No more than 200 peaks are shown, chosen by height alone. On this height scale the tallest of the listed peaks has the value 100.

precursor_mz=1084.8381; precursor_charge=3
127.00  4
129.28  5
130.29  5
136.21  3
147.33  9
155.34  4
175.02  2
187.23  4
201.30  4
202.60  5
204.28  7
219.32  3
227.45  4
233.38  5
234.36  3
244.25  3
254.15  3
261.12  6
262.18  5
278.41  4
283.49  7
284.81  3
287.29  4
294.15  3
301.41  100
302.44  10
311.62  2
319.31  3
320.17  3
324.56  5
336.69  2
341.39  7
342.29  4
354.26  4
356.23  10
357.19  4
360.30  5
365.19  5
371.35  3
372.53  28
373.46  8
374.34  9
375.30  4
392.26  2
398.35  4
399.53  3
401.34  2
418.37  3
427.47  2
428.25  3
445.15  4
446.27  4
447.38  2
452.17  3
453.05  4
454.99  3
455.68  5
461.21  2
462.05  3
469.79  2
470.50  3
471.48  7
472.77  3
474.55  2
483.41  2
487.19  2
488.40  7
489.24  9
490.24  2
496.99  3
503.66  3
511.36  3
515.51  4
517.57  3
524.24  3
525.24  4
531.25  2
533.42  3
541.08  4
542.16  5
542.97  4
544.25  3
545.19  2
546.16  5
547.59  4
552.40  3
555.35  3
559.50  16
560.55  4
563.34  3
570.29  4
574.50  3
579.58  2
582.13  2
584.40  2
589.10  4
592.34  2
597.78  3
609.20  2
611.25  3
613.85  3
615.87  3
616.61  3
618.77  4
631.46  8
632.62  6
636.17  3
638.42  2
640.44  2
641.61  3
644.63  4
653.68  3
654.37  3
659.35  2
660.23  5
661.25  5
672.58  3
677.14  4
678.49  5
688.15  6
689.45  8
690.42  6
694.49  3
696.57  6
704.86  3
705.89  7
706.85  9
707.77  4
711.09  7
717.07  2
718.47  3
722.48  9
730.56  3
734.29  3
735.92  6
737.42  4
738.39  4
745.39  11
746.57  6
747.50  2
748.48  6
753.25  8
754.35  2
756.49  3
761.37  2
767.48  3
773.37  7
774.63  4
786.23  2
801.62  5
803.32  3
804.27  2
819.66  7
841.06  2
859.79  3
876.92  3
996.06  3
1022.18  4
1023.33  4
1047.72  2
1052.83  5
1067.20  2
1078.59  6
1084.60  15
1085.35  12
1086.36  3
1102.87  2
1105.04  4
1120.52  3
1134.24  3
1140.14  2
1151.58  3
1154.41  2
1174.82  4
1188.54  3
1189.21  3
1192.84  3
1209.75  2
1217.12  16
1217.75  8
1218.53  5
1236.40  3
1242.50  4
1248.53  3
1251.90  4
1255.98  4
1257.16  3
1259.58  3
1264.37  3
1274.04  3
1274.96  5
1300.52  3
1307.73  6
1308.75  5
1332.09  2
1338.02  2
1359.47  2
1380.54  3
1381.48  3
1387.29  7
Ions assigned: 301.41 y3+, 372.53 y4+, 1217.12 y22++, 559.50 b6+, 745.39 y7+, 147.33 y1+, 373.46 y4+ 13C, 488.40 b5+, 819.66 b8+, 746.57 y7+ 13C, 360.30 b4+, 560.55 b6+ 13C, 1192.84 y11+
Proposed peptides:
  NSSAQAFLGPENPEEPYLDGINYNC(cam)VAPGK with an M+1 precursor [80%]
Measured neutral mass: 3251.492 Da (M+1 peak)

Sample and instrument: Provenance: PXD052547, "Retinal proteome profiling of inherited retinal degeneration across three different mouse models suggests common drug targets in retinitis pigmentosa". Organism: Mus musculus. The sample: material: retina; genotype: RhoP23H/WT heterozygous; health: retinitis pigmentosa model (autosomal dominant). Digested with trypsin. MS2 spectra: HCD, acquired on Orbitrap Fusion Lumos. Fragments were measured at unit resolution, so match them within 0.5 m/z.